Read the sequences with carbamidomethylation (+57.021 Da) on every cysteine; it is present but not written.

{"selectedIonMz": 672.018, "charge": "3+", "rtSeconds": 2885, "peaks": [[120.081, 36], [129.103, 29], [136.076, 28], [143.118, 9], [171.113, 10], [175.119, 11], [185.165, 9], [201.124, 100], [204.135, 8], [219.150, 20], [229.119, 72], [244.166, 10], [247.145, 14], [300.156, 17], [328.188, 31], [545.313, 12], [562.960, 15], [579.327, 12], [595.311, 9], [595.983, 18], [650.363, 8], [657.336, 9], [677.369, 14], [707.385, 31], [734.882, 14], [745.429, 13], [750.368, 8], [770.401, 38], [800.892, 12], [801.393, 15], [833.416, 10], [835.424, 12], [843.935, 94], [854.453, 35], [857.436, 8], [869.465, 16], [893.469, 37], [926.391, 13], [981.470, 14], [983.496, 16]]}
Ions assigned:
  175.119 y1 +R
  579.327 y4 +YQL
  650.363 y5 +A
  707.385 y6 +G
  854.453 y7 +F
  983.496 y8 +E
  677.369 y11 2+ +KNK
  734.882 y12 2+ +D
  770.401 y13 2+ +A
  843.935 y14 2+ +F
  562.960 y14 3+
  893.469 y15 2+ +V
  595.983 y15 3+
  229.119 b2 +DL
  328.188 b3 +V
  835.424 y14-NH3 2+
  201.124 a2
  219.150 int(VF-CO)
  247.145 int(VF)
  120.081 immonium F
  136.076 immonium Y
Peptide: DLVFADKNKEFGAYQLR
Confidence: near certain, 99%
Modified residues: none | Chemical formula: C92H140N24O27 | Calculated monoisotopic mass: 2013.0320 Da | Intensity explained: 74% | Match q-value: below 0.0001 | Measured neutral mass: 2013.032 Da | Order not shown by the fragments: D1-L2, K7-K9, Y14-L16

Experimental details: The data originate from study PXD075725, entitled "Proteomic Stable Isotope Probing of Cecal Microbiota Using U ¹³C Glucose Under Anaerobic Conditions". Sample details: organism: mouse cecal microbiota; treatment: 100% U-13C glucose labelling; medium: deoxygenated M9 medium with 0.3 g/L sodium thioglycolate; setting: anaerobic incubation. Protein digestion was performed with trypsin. Mass spectrometer Orbitrap Fusion Lumos, fragmentation HCD.